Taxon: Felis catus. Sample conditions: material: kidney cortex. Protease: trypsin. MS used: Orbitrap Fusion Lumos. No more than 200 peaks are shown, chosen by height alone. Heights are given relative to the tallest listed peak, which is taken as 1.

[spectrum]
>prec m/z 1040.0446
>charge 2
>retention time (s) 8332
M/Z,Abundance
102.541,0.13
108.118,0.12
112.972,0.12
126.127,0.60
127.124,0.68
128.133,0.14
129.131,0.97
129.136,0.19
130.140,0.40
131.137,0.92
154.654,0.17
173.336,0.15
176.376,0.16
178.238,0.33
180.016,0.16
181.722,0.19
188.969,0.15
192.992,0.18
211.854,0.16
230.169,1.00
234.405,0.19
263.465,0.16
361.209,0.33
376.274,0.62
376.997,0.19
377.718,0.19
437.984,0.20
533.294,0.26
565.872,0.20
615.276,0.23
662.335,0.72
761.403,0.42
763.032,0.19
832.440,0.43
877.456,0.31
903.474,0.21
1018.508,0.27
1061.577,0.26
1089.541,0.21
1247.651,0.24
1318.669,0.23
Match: (+229.16)-MATEVAADALGEEWK(+229.16)
Conf.: secure, 99%
Other contenders: none in contention
Modified residues: a TMT 6/10/11-plex tag on the N-terminus and a TMT 6/10/11-plex tag on K15; Elemental formula: C86[13C]8H149N19[15N]2O29S; Monoisotopic mass: 2078.0760 Da; Mass error: -0.6 ppm; Explained intensity: 72%; Bond coverage: 10 of 14; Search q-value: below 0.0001
Fragment annotation:
230.169: tag ion
129.131: tag reporter
131.137: tag reporter
662.335: b(4)
127.124: tag reporter
376.274: y(1)
126.127: tag reporter
832.440: b(6)
761.403: b(5)
130.140: tag reporter
361.209: b(1)
877.456: y(5)
1018.508: b(8)
533.294: b(3)
1061.577: y(7)
1247.651: y(9)
1318.669: y(10)
1089.541: b(9)
903.474: b(7)
129.136: tag reporter
128.133: tag reporter